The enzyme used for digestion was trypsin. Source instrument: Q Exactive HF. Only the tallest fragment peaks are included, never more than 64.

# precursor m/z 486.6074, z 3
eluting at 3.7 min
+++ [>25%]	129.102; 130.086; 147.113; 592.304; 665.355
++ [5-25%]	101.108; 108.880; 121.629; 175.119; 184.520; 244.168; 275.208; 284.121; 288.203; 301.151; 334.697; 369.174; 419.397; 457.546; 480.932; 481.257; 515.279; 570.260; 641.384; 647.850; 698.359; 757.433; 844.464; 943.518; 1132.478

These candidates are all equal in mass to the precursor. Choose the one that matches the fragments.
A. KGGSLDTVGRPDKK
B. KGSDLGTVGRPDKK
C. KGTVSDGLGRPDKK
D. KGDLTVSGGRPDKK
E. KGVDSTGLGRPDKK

Chosen: D (KGDLTVSGGRPDKK). Matched b and y ions per candidate: 4 for A, 4 for B, 4 for C, 9 for D and 4 for E.

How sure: confident, 99%
Matched peaks: 101.108 (a(1)); 129.102 (y(1)-H2O); 130.086 (y(1)-NH3); 147.113 (y(1)); 275.208 (y(2)); 284.121 (b(3)-NH3); 301.151 (b(3)); 480.932 (parent-NH3+++); 515.279 (b(5)); 592.304 (b(12)++); 647.850 (b(13)-NH3++); 665.355 (y(13)++); 757.433 (y(7)); 844.464 (y(8)); 943.518 (y(9))